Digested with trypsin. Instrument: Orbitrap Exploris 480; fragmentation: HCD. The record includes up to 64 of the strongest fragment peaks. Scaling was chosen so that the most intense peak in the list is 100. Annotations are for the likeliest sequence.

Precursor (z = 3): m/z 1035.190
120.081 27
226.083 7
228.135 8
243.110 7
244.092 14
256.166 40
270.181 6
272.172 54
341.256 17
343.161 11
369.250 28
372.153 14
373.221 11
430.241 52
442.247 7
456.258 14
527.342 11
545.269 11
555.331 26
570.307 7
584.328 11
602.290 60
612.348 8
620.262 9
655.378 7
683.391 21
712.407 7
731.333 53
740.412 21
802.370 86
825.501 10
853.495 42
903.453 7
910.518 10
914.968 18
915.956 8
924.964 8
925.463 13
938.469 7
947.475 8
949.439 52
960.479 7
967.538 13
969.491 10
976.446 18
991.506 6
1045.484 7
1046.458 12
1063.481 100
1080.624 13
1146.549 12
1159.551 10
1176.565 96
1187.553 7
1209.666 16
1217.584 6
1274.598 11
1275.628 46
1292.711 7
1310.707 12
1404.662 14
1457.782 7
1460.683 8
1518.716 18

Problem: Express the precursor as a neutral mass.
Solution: With 1.00728 as the proton mass, (m/z − 1.00728) × 3 = 3102.548 Da.

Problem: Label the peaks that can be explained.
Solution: y2 +PR (272.172); y3 +T (373.221); y4 +G (430.241); y5 +D (545.269); y6 +G (602.290); y7 +E (731.333); y8 +A (802.370); y9 +F (949.439); y10 +N (1063.481); y11 +L (1176.565); y12 +V (1275.628); y14 +NE (1518.716); b3 +VGV (256.166); b4 +I (369.250); b5 +W (555.331); b6 +G (612.348); b7 +A (683.391); b8 +G (740.412); b9 +I (853.495); b10 +G (910.518); b11 +G (967.538); b12 +L (1080.624); b13 +E (1209.666); b14 +T (1310.707); b15 +F (1457.782); y10-NH3 (1046.458); y11-NH3 (1159.551); b14-H2O (1292.711); a4 (341.256); a9 (825.501); internal NE-H2O (226.083); internal LN (228.135); internal QN (243.110); internal NE (244.092); internal GVI (270.181); internal NEV (343.161); internal QNE (372.153); internal GVIW (456.258); imm(F) (120.081)

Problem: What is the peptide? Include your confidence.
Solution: VGVIWGAGIGGLETFQNEVLNFAEGDGTPR, 99%

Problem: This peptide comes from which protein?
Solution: 3-oxoacyl-[acyl-carrier-protein] synthase 2 (Celly_1253, F0RGQ2, Cellulophaga lytica), residues 101 to 130.

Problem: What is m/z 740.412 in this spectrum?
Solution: That's b8 at m/z 740.412, in other words the first 8 residues (VGVIWGAG), charge 1+.

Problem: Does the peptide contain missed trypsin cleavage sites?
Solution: No.